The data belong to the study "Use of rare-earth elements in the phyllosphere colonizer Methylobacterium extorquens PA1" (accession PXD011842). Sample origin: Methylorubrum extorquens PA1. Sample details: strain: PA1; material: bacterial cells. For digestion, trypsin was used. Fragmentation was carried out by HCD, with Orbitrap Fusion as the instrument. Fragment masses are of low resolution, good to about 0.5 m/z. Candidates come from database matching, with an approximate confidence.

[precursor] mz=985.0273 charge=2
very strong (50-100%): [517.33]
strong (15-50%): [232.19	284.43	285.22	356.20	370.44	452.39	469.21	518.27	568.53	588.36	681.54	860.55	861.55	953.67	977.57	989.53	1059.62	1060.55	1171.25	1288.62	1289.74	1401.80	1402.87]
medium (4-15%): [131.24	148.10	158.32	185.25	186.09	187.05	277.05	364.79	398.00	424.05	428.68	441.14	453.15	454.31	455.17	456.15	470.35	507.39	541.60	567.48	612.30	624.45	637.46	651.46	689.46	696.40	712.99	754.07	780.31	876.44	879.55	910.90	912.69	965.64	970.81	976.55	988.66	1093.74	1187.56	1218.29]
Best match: NAVIAVLTQAQGNTAPTSGR
Confidence: 99%
Modifications: none; Formula: C82H141N27O29; Monoisotopic mass: 1968.0389 Da; Bonds covered: 13 of 19; Observed mass: 1968.040 Da; Residues the ladder does not order: N1-A2, I4-A5, G12-N13, P16-S18, G19-R20
Fragment matches: b2 at 186.09, y2 at 232.19, b3 at 285.22, b5-NH3 at 452.39, b5 at 469.21, b5 M+1 at 470.35, y5 at 517.33, y5 M+1 at 518.27, b6 at 568.53, y6 at 588.36, b7 at 681.54, y7 at 689.46, y9 at 860.55, a10 at 953.67, y10 at 988.66, y11 at 1059.62, y12 at 1187.56, y13 at 1288.62, y13 M+1 at 1289.74, y14 at 1401.80